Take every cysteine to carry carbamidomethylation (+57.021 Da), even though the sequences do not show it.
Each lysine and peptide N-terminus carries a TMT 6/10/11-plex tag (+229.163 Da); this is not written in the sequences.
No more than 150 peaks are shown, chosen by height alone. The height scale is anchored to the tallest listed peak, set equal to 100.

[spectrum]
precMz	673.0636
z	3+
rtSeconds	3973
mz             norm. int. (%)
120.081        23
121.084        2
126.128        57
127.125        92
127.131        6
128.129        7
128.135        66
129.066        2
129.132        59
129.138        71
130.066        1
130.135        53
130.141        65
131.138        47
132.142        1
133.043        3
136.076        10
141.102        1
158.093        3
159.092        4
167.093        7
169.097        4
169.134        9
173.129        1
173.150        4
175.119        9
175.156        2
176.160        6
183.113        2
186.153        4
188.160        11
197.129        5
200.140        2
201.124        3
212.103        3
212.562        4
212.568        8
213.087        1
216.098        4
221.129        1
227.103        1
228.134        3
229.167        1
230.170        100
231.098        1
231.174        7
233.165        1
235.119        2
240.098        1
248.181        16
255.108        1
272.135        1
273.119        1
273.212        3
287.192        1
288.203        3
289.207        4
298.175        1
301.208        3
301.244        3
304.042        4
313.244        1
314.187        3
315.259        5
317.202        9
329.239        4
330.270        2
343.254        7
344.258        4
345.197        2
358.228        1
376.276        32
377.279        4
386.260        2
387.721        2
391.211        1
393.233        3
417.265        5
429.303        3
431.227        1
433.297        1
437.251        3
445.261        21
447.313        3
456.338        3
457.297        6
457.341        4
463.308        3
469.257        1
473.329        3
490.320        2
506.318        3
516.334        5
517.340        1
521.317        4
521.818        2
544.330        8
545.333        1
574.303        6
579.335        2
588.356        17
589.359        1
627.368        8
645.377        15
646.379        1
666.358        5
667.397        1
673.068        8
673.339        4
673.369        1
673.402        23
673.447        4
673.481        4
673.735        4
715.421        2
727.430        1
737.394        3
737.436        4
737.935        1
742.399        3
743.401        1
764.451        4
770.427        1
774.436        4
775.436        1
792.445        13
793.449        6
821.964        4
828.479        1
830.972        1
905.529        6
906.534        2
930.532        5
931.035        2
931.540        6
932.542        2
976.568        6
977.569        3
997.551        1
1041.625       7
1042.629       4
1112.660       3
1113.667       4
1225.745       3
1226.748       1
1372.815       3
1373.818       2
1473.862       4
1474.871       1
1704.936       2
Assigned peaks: y1 (376.28), y3 (588.36), y7 (1041.63), y7^2 (521.32), y8 (1112.66), y9 (1225.75), y10 (1372.82), y11 (1473.86), y11^2 (737.44), b1 (317.20), b2 (445.26), b3 (544.33), b4 (645.38), b5 (792.45), b6 (905.53), b7 (976.57), b11^2 (715.42), y4-NH3 (727.43), y5-NH3 (828.48), b4-H2O (627.37), b5-H2O (774.44), a1 (289.21), a2 (417.27), a3 (516.33), a5 (764.45), prec-NH3^3 (667.40), prec^3 (673.07), int. PVT (298.18), int. PVTRPD (666.36), immonium F (120.08), intact tag (230.17), reporter (126.13), reporter (127.13), reporter (127.13), reporter (128.13), reporter (128.14), reporter (129.13), reporter (129.14), reporter (130.14), reporter (130.14), reporter (131.14), immonium F M+1 (121.08), reporter M+1 (132.14), intact tag M+1 (231.17), y1 M+1 (377.28), a3 M+1 (517.34), y7^2 M+1 (521.82), b3 M+1 (545.33), y3 M+1 (589.36), b4 M+1 (646.38), y11^2 M+1 (737.94), b5-H2O M+1 (775.44), b5 M+1 (793.45), b6 M+1 (906.53), b7 M+1 (977.57), y7 M+1 (1042.63), y8 M+1 (1113.67), y9 M+1 (1226.75), y10 M+1 (1373.82), y11 M+1 (1474.87)
Peptide: SQVTFLAPVTRPDK, 99%
Modifications: only the fixed ones; Calculated monoisotopic mass: 2016.1774 Da; Explained intensity: 74%; Bonds covered: 9 of 13; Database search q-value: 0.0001; Protein: Oxaloacetate tautomerase Fahd2a, mitochondrial (Fahd2a, Q3TC72); Residues: 94-107; Observed mass: 2016.169 Da

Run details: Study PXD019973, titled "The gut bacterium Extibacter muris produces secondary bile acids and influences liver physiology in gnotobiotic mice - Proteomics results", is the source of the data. The sample was sourced from Mus musculus. Conditions of this sample: material: liver. Protease used: trypsin. Instrument used: Q Exactive HF.